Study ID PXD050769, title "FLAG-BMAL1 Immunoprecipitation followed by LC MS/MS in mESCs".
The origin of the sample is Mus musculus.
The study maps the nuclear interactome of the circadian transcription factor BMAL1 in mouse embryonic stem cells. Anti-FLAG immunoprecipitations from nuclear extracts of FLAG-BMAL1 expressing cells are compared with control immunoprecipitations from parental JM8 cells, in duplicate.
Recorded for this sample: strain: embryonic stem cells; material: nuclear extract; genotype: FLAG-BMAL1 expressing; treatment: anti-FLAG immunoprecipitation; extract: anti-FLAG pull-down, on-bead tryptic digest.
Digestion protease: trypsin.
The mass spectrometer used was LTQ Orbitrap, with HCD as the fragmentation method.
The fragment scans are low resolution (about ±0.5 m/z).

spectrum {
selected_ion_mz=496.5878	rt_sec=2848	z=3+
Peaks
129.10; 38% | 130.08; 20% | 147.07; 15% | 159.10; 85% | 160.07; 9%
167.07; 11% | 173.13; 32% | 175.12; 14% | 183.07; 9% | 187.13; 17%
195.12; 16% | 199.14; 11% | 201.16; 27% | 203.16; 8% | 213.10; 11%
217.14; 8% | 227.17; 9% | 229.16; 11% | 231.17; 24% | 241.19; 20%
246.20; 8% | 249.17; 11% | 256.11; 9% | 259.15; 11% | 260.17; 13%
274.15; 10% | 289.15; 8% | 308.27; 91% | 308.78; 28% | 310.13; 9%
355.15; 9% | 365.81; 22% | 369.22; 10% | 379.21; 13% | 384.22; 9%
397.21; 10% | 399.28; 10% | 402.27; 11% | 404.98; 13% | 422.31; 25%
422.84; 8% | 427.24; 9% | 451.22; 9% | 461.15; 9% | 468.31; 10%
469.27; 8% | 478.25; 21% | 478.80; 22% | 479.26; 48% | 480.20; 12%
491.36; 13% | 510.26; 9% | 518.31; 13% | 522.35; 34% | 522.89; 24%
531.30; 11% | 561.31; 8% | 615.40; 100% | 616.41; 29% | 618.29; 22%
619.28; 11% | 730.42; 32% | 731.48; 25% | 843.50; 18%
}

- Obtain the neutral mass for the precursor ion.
  From (m/z − 1.00728) × 3 we get 1486.742 Da.

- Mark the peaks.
  y1 175.12
y4 518.31
y5 615.40
y5^2 308.27
y6 730.42
y6^2 365.81
y7 843.50
y7^2 422.31
y8^2 479.26
y9^2 522.35
b2 259.15
a2 231.17
immonium W 159.10
y5 isotope 616.41

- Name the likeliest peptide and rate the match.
  EEWSLLDPSQKR
Est. probability: 0.99

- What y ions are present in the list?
  y1, y4, y5, y6, y7, y8 and y9.

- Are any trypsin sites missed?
  The count is 1, after K11.

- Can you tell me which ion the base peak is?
  The peak at m/z 615.40 belongs to y5, i.e. the last 5 residues (PSQKR), charge 1+.